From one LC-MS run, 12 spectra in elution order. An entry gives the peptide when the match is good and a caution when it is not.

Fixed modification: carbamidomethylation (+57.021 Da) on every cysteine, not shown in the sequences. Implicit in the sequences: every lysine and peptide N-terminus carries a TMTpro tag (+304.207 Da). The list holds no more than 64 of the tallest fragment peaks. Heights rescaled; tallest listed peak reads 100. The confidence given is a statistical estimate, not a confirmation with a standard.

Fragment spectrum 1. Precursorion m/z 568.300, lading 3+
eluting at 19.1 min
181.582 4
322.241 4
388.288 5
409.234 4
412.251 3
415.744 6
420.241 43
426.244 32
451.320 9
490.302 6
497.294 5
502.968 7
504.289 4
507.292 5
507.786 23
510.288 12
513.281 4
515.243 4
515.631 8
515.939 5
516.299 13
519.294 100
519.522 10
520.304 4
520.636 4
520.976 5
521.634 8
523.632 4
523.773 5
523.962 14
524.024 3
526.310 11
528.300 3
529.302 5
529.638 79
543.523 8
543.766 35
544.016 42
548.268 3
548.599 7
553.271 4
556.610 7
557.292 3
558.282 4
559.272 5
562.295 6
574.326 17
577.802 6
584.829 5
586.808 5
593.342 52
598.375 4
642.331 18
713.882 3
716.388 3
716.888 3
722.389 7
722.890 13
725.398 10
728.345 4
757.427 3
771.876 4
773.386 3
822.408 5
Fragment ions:
m/z 451.320: y1 +K
m/z 412.251: y4 2+ +SRE
m/z 490.302: y5 2+ +R
m/z 642.331: y7 2+ +HS[Phospho]
m/z 420.241: b1 +D
m/z 593.342: y7-H3PO4 2+
m/z 513.281: b6-H3PO4 2+
m/z 577.802: b7-H3PO4 2+
m/z 529.302: a2
m/z 562.295: parent-H2O 3+
Suggested sequence: DHS[Phospho]RSREK, probability 0.95
Backbone bonds with an ion: 4 of 7
Source protein: Cleavage and polyadenylation specificity factor subunit 6 (Cpsf6, Q6NVF9)
Precursor neutral mass: 1701.878 Da
Order not shown by the fragments: H2-S3, S5-E7

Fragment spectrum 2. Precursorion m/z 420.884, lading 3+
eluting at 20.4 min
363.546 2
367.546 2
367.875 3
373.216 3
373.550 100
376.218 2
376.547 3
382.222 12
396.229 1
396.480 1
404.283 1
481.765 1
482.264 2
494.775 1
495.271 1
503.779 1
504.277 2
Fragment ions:
m/z 404.283: b1 +V
m/z 494.775: b7-H3PO4 2+
Suggested sequence: VSGNTS[Phospho]RR, probability 0.55 or VS[Phospho]GNTSRR, probability 0.25 or VSGNT[Phospho]SRR, probability 0.10
Source protein: Heterogeneous nuclear ribonucleoproteins C1/C2 (Hnrnpc, Q9Z204)
Precursor neutral mass: 1259.630 Da

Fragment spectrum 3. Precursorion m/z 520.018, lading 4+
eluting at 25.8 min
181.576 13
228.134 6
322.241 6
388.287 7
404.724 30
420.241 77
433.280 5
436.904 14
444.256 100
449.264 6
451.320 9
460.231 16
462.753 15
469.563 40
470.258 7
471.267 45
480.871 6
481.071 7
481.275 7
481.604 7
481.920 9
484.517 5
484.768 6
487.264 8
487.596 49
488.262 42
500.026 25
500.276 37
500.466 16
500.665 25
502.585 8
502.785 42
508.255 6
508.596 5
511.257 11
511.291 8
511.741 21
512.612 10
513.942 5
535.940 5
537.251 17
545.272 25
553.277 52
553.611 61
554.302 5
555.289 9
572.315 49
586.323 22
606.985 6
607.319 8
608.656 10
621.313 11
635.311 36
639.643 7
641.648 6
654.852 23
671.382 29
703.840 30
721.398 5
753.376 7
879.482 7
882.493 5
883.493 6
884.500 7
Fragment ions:
m/z 444.256: y4
m/z 572.315: y5 +Q
m/z 671.382: y6 +V
m/z 404.724: y7 2+ +H
m/z 502.785: y9 2+ +PV
m/z 553.277: y14 3+
m/z 420.241: b1 +D
m/z 537.251: b6 2+
m/z 635.311: b8 2+ +PV
m/z 703.840: b9 2+ +H
m/z 469.563: b9 3+
m/z 753.376: b10 2+ +V
m/z 502.585: b10 3+
m/z 545.272: b11 3+ +Q
m/z 554.302: y5-H2O
m/z 555.289: y5-NH3
m/z 488.262: b6-H3PO4 2+
m/z 586.323: b8-H3PO4 2+
m/z 654.852: b9-H3PO4 2+
m/z 228.134: internal VQ
m/z 487.264: internal TTQR
m/z 553.611: y14 3+ 13C
Suggested sequence: DTTQRS[Phospho]PVHVQPTAR, probability 0.60 or DT[Phospho]TQRSPVHVQPTAR, probability 0.15 or DTT[Phospho]QRSPVHVQPTAR, probability 0.10
Source protein: AHNAK nucleoprotein 2 (Ahnak2, A0A7N9VR94)
Precursor neutral mass: 2076.043 Da

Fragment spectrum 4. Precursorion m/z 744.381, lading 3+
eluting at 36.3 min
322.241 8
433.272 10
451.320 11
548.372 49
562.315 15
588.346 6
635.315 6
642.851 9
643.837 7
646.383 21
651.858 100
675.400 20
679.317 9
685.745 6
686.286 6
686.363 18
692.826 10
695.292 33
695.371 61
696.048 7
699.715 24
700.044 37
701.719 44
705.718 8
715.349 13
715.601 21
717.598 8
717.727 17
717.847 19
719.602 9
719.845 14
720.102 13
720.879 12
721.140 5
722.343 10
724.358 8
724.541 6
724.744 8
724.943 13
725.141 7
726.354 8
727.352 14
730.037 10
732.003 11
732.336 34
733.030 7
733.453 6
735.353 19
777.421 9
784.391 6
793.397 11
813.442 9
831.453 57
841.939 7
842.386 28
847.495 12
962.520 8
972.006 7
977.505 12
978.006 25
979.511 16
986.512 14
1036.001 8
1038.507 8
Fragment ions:
m/z 451.320: y1 +K
m/z 548.372: y2 +P
m/z 733.453: y4 +GQ
m/z 847.495: y5 +N
m/z 962.520: y6 +D
m/z 651.858: y9 2+ +PSR
m/z 735.353: y10 2+ +S[Phospho]
m/z 433.272: b1 +Q
m/z 562.315: b2 +E
m/z 675.400: b3 +I
m/z 635.315: b8 2+
m/z 692.826: b9 2+ +D
m/z 842.386: b12 2+ +NGQ
m/z 642.851: y9-H2O 2+
m/z 686.363: y10-H3PO4 2+
m/z 726.354: y10-H2O 2+
m/z 831.453: b5-H3PO4
m/z 643.837: b9-H3PO4 2+
m/z 793.397: b12-H3PO4 2+
Suggested sequence: QEISS[Phospho]PSRDNGQPK, probability 0.85 or QEIS[Phospho]SPSRDNGQPK, probability 0.10
Backbone bonds with an ion: 10 of 13
Source protein: Methylcytosine dioxygenase TET2 (Tet2, Q4JK59)
Precursor neutral mass: 2230.121 Da
Order not shown by the fragments: P6-R8, G11-Q12

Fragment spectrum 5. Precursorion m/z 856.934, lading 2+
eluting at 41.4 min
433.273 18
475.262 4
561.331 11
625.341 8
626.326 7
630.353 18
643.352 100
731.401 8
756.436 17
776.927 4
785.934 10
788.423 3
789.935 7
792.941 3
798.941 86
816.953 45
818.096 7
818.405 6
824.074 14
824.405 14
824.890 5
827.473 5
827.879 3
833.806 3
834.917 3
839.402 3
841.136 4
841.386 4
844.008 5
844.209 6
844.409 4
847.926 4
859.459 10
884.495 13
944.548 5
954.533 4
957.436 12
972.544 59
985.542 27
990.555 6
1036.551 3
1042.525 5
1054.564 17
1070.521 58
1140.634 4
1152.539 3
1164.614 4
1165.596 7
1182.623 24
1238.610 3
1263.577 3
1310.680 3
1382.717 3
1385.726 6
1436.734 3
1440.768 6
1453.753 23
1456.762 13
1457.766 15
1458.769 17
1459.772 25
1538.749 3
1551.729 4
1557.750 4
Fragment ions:
m/z 475.262: y4
m/z 643.352: y6 +PA
m/z 756.436: y7 +I
m/z 827.473: y8 +A
m/z 884.495: y9 +G
m/z 985.542: y10 +T
m/z 1152.539: y11 +S[Phospho]
m/z 433.273: b1 +Q
m/z 561.331: b2 +Q
m/z 957.436: b6
m/z 1070.521: b7 +I
m/z 1238.610: b9 +PA
m/z 1538.749: b12 +TQA
m/z 625.341: y6-H2O
m/z 626.326: y6-NH3
m/z 1054.564: y11-H3PO4
m/z 1182.623: y12-H3PO4
m/z 1263.577: y12-NH3
m/z 630.353: b3-H3PO4
m/z 731.401: b4-H3PO4
m/z 788.423: b5-H3PO4
m/z 859.459: b6-H3PO4
m/z 972.544: b7-H3PO4
m/z 1140.634: b9-H3PO4
m/z 1440.768: b12-H3PO4
m/z 1042.525: a7
m/z 847.926: parent-H2O 2+
Suggested sequence: QQS[Phospho]TGAIPATQAR, probability 0.99
Backbone bonds with an ion: 9 of 12
Source protein: Target of Myb1 membrane trafficking protein (Tom1, O88746)
Precursor neutral mass: 1711.853 Da
Order not shown by the fragments: P8-A9, T10-A12

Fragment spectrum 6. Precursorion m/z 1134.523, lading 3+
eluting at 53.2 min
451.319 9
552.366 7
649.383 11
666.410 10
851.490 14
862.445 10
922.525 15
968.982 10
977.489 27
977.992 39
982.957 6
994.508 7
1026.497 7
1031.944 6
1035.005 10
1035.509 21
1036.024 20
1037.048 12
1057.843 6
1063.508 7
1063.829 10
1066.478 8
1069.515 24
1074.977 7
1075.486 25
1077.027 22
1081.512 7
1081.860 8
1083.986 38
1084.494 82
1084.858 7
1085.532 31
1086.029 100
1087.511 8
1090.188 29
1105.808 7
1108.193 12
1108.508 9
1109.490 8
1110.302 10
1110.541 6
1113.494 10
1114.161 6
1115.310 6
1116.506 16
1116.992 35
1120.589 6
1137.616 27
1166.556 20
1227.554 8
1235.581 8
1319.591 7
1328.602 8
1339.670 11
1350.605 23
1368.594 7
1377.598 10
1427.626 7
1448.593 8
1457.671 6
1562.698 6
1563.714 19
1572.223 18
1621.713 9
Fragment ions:
m/z 451.319: y1 +K
m/z 552.366: y2 +T
m/z 666.410: y3 +N
m/z 851.490: y5 +GQ
m/z 922.525: y6 +A
m/z 1137.616: y8 +SQ
m/z 1339.670: y10 +SD
m/z 862.445: y13 2+ +REV
m/z 977.489: y15 2+ +TE
m/z 1035.005: y16 2+ +D
m/z 649.383: b4
m/z 994.508: b8
m/z 1166.556: b10 +GD
m/z 1448.593: b12 +S[Phospho]D
m/z 1031.944: b17 2+
m/z 1120.589: y8-NH3
m/z 968.982: y15-NH3 2+
m/z 1026.497: y16-NH3 2+
m/z 1069.515: y17-H3PO4 2+
m/z 1109.490: y17-H2O 2+
m/z 1235.581: b11-H3PO4
m/z 1350.605: b12-H3PO4
m/z 982.957: b17-H3PO4 2+
m/z 1083.986: b19-H3PO4 2+
m/z 1319.591: b24-H3PO4 2+
m/z 977.992: y15 2+ 13C
m/z 1035.509: y16 2+ 13C
m/z 1084.494: b19-H3PO4 2+ 13C
Suggested sequence: SGSLGSSNGDS[Phospho]DTEREVSDSQAGQNTK, probability 0.98
Backbone bonds with an ion: 13 of 26
Source protein: HIRA-interacting protein 3 (Hirip3, Q8BLH7)
Precursor neutral mass: 3400.547 Da
Order not shown by the fragments: S1-L4, G5-N8, G9-D10, T13-E14, R15-V17, S18-D19, S20-Q21, G23-Q24

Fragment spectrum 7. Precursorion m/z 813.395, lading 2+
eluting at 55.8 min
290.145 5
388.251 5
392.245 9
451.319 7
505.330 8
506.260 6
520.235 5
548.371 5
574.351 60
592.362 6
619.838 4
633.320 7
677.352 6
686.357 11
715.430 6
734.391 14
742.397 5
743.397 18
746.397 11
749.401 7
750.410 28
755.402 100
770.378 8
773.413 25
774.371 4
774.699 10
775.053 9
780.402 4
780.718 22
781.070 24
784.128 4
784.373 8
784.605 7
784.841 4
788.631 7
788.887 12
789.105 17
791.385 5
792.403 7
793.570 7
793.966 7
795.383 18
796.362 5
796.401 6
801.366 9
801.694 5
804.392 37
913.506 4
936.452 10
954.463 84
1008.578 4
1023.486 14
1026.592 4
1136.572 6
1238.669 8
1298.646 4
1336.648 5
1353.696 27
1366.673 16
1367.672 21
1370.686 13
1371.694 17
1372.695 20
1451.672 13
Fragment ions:
m/z 290.145: y2 +DR
m/z 520.235: y4 +TE
m/z 633.320: y5 +L
m/z 770.378: y6 +H
m/z 954.463: y8 +PS
m/z 392.245: b1 +S
m/z 505.330: b2 +L
m/z 1336.648: b9
m/z 1451.672: b10 +D
m/z 936.452: y8-H2O
m/z 1023.486: y9-H3PO4
m/z 1136.572: y10-H3PO4
m/z 574.351: b3-H3PO4
m/z 1008.578: b7-H3PO4
m/z 1238.669: b9-H3PO4
m/z 619.838: b9-H3PO4 2+
m/z 1353.696: b10-H3PO4
m/z 677.352: b10-H3PO4 2+
m/z 804.392: parent-H2O 2+
Suggested sequence: SLS[Phospho]PSHLTEDR, probability 0.98
Backbone bonds with an ion: 8 of 10
Source protein: Zinc finger CCCH domain-containing protein 13 (Zc3h13, E9Q784)
Precursor neutral mass: 1624.775 Da
Order not shown by the fragments: P4-S5, T8-E9

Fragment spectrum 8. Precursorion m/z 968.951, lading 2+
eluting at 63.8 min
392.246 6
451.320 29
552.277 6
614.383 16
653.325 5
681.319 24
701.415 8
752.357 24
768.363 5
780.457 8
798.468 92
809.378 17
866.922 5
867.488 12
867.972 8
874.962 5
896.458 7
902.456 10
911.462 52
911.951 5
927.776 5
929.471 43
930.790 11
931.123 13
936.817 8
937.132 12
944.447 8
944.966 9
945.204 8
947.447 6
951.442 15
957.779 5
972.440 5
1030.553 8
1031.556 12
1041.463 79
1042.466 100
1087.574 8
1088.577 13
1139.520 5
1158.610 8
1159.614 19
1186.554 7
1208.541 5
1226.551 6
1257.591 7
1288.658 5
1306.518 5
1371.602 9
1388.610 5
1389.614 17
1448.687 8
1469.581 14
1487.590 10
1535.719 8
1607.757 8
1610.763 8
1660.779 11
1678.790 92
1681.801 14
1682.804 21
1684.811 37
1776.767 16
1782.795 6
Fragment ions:
m/z 451.320: y1 +K
m/z 614.383: y2 +Y
m/z 701.415: y3 +S
m/z 798.468: y4 +P
m/z 392.246: b1 +S
m/z 552.277: b2 +C
m/z 681.319: b3 +E
m/z 752.357: b4 +A
m/z 809.378: b5 +G
m/z 972.440: b6 +Y
m/z 780.457: y4-H2O
m/z 867.488: y5-H3PO4
m/z 947.447: y5-H2O
m/z 1030.553: y6-H3PO4
m/z 1087.574: y7-H3PO4
m/z 1158.610: y8-H3PO4
m/z 1041.463: b7-H3PO4
m/z 1388.610: b10-H3PO4
m/z 653.325: a3
m/z 944.447: a6
m/z 1042.466: b7-H3PO4 13C
Suggested sequence: SCEAGYS[Phospho]PSYK, probability 0.99
Backbone bonds with an ion: 10 of 10
Source protein: Cathepsin B (Ctsb, P10605)
Precursor neutral mass: 1935.887 Da
Order not shown by the fragments: none

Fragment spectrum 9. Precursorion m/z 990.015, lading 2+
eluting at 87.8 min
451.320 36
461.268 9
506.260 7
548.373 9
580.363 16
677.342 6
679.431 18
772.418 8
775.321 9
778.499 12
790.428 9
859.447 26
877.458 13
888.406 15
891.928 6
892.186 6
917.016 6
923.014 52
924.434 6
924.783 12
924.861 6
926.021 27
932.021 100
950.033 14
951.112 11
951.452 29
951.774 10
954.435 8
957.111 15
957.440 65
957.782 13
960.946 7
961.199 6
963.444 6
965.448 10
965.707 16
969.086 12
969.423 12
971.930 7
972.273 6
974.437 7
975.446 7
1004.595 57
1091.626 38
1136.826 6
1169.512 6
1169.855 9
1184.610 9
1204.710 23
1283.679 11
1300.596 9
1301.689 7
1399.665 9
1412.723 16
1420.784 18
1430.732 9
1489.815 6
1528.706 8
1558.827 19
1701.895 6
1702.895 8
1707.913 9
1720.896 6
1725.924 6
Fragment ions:
m/z 451.320: y1 +K
m/z 580.363: y2 +E
m/z 679.431: y3 +V
m/z 778.499: y4 +V
m/z 1004.595: y6 +PE
m/z 1091.626: y7 +S
m/z 1204.710: y8 +L
m/z 1420.784: y10 +SE
m/z 775.321: b4
m/z 888.406: b5 +L
m/z 1300.596: b9
m/z 1399.665: b10 +V
m/z 1528.706: b11 +E
m/z 1489.815: y11-H3PO4
m/z 461.268: b2-H3PO4
m/z 677.342: b4-H3PO4
m/z 790.428: b5-H3PO4
m/z 877.458: b6-H3PO4
m/z 1301.689: b10-H3PO4
m/z 1430.732: b11-H3PO4
Suggested sequence: SS[Phospho]SELSPEVVEK, probability 0.75 or S[Phospho]SSELSPEVVEK, probability 0.20
Source protein: Serine/arginine repetitive matrix protein 2 (Srrm2, Q8BTI8)
Precursor neutral mass: 1978.015 Da

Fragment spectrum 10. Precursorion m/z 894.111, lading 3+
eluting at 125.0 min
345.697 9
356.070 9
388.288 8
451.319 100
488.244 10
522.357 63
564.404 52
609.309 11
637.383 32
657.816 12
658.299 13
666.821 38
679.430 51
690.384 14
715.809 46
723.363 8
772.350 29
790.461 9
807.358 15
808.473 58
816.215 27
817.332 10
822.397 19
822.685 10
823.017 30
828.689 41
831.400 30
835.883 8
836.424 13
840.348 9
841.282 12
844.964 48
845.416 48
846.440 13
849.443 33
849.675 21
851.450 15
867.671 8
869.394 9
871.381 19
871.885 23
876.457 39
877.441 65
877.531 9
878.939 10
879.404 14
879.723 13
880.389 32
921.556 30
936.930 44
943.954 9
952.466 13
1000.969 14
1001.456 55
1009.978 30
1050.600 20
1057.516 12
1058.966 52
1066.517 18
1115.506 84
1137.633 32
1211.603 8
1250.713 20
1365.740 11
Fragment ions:
m/z 451.319: y1 +K
m/z 564.404: y2 +L
m/z 679.430: y3 +D
m/z 808.473: y4 +E
m/z 921.556: y5 +L
m/z 1050.600: y6 +E
m/z 1137.633: y7 +S
m/z 1250.713: y8 +L
m/z 1365.740: y9 +D
m/z 690.384: b3 +RND
m/z 345.697: b3 2+
m/z 658.299: b8 2+
m/z 715.809: b9 2+ +D
m/z 772.350: b10 2+ +L
m/z 880.389: b12 2+ +SE
m/z 936.930: b13 2+ +L
m/z 1001.456: b14 2+ +E
m/z 1058.966: b15 2+ +D
m/z 1115.506: b16 2+ +L
m/z 790.461: y4-H2O
m/z 840.348: b4-NH3
m/z 846.440: b5-H3PO4
m/z 488.244: b6-H3PO4 2+
m/z 609.309: b8-H3PO4 2+
m/z 666.821: b9-H3PO4 2+
m/z 723.363: b10-H3PO4 2+
m/z 807.358: b11-NH3 2+
m/z 831.400: b12-H3PO4 2+
m/z 871.381: b12-H2O 2+
m/z 952.466: b14-H3PO4 2+
m/z 1009.978: b15-H3PO4 2+
m/z 1066.517: b16-H3PO4 2+
m/z 871.885: b12-H2O 2+ 13C
Suggested sequence: RNDS[Phospho]SELEDLSELEDLK, probability 0.55 or RNDSS[Phospho]ELEDLSELEDLK, probability 0.40
Source protein: SWI/SNF-related matrix-associated actin-dependent regulator of chromatin subfamily A containing DEAD/H box 1 (Smarcad1, Q04692)
Precursor neutral mass: 2679.311 Da

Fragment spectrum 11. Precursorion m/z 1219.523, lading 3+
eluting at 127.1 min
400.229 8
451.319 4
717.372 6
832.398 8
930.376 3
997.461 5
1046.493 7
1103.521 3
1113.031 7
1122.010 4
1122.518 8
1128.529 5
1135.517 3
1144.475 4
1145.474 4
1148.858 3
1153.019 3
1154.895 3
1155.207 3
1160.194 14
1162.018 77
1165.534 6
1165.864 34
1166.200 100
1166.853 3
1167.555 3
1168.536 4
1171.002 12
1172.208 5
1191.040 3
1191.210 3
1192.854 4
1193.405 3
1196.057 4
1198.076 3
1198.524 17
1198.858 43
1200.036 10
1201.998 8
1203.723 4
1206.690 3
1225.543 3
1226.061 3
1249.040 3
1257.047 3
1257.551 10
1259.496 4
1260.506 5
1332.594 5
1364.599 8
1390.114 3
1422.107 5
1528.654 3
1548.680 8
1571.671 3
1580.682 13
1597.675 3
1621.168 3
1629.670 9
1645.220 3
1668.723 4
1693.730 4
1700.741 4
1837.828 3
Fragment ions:
m/z 400.229: y3 +QPR
m/z 1128.529: y9
m/z 1257.047: y20 2+
m/z 930.376: b5
m/z 1144.475: b7 +VD
m/z 1259.496: b8 +D
m/z 717.372: b4-H3PO4
m/z 832.398: b5-H3PO4
m/z 1046.493: b7-H3PO4
m/z 1145.474: b7 13C
m/z 1260.506: b8 13C
Suggested sequence: AEET[Phospho]DVDDEFERPTM[Oxidation]SFESYLSYDQPR, probability 0.90
Backbone bonds with an ion: 5 of 26
Source protein: Elongin-A (Eloa, Q8CB77)
Precursor neutral mass: 3655.547 Da
Order not shown by the fragments: A1-D5, V6-D7, E9-E18, S19-D24, Q25-R27

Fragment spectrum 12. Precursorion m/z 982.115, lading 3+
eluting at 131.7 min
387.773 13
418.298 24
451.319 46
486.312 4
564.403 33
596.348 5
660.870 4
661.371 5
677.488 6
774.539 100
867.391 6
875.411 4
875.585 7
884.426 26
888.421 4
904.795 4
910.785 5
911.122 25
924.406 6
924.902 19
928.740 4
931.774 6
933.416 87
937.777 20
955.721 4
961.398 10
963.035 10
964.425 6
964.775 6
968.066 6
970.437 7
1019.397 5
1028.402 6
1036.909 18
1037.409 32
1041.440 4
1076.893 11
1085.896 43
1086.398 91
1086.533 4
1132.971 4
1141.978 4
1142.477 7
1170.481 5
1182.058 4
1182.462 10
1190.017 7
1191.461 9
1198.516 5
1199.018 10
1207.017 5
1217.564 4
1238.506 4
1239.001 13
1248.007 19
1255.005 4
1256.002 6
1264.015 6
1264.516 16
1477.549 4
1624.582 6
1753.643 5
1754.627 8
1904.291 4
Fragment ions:
m/z 451.319: y1 +K
m/z 564.403: y2 +L
m/z 677.488: y3 +L
m/z 774.539: y4 +P
m/z 387.773: y4 2+
m/z 875.585: y5 +T
m/z 596.348: y8 2+ +SDN
m/z 660.870: y9 2+ +E
m/z 1264.015: y19 2+
m/z 418.298: b1 +L
m/z 1041.440: b6
m/z 1170.481: b7 +E
m/z 1624.582: b11
m/z 1753.643: b12 +E
m/z 486.312: y6-H2O 2+
m/z 1255.005: y19-H2O 2+
m/z 1477.549: b10-H2O
m/z 661.371: y9 2+ 13C
m/z 1264.516: y19 2+ 13C
Suggested sequence: LPS[Phospho]DEDES[Phospho]GTEESDNTPLLK, probability 0.70 or LPS[Phospho]DEDESGTEES[Phospho]DNTPLLK, probability 0.15 or LPS[Phospho]DEDESGT[Phospho]EESDNTPLLK, probability 0.10
Precursor neutral mass: 2943.323 Da

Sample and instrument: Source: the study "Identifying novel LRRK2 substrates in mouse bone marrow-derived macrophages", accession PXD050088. Sample source (organism): Mus musculus. The study asks how the Parkinson's disease-linked LRRK2 G2019S variant, and a kinase-dead D1994A mutant, change LRRK2 substrate phosphorylation in mouse bone marrow-derived macrophages after lysosomal damage. Wild-type and mutant macrophages, untreated or treated with LLOMe, were compared by TMTpro 16-plex proteomics and phosphoproteomics with four replicates per condition. Cells lysed in urea buffer, reduced, alkylated, digested with LysC and trypsin, TMTpro 16-plex labelled and pooled. Phosphopeptides enriched by sequential metal oxide affinity chromatography (SMOAC), basic reversed-phase fractionated, analysed on an Orbitrap Eclipse with HCD MS2 or SPS MS3. Experimental condition: material: bone marrow-derived macrophages. Peptides were produced with trypsin as the protease. Acquisition: CID on Orbitrap Eclipse.